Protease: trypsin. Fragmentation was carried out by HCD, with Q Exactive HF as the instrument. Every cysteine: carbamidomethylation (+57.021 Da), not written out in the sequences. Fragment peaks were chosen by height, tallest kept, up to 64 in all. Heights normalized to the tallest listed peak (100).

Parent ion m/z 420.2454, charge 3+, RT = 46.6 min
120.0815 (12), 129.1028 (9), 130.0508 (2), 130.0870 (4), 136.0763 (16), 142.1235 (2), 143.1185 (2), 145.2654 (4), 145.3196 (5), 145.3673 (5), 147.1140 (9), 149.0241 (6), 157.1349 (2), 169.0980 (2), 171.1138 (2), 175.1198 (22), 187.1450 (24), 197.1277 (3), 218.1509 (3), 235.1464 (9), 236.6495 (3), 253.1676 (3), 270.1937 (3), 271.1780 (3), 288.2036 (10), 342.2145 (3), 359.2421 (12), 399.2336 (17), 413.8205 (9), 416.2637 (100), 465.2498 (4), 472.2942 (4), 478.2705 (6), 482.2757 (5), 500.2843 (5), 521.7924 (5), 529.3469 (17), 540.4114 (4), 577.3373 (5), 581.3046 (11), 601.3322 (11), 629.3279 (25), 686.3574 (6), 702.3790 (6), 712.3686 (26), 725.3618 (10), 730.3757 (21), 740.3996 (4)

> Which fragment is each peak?
143.1185 LG-CO internal, 171.1138 LG internal, 175.1198 y1, 253.1676 b2-NH3, 270.1937 b2, 271.1780 y2-NH3, 288.2036 y2, 342.2145 y3-NH3, 359.2421 y3, 399.2336 b3, 416.2637 y4, 482.2757 b4-H2O, 500.2843 b4, 529.3469 y5, 601.3322 a5, 629.3279 b5, 702.3790 a6, 712.3686 b6-H2O, 730.3757 b6

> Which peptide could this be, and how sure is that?
LRETETLGALR [confident, 99%]

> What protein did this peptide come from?
EVI5-like protein (EVI5L, Q96CN4), residues 469 to 479.

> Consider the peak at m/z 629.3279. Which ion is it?
mz=629.3279; ion=b5; description=the first 5 residues (LRETE), charge 1+

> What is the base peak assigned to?
Identity of m/z 416.2637: y4 - the last 4 residues (GALR), charge 1+.